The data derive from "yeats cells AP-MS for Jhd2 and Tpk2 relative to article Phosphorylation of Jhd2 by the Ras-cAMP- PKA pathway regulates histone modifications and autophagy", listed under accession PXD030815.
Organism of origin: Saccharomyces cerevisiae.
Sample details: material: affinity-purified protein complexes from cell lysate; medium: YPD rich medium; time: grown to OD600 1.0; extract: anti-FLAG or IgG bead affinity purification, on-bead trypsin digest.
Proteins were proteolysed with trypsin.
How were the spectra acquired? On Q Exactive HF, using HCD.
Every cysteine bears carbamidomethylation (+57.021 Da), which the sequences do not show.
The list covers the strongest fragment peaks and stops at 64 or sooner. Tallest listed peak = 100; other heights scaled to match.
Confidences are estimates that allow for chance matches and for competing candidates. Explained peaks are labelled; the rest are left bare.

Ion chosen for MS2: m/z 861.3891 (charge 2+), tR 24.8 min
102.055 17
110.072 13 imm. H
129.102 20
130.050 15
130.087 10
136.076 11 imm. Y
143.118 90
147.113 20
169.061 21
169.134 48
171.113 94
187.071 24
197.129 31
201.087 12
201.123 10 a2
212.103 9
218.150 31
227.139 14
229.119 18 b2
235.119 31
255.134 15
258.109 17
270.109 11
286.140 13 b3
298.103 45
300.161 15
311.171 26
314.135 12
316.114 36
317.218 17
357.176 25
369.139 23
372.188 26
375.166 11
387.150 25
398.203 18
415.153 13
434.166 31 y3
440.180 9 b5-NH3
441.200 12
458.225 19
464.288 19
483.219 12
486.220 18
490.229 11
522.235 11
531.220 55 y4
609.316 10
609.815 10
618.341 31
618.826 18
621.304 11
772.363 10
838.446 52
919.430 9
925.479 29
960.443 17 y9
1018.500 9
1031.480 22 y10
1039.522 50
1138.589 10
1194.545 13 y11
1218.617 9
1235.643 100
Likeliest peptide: LDGGNAYAGATISPHYD
Est. probability: 90%
Other candidates: none close
Calculated monoisotopic mass: 1720.7693 Da
Precursor error: -3.3 ppm
Bond coverage: 7 of 16
Protein match: Pyruvate carboxylase 2 (PYC2, P32327)
Observed mass: 1720.764 Da
Termini: one end was not made by the enzyme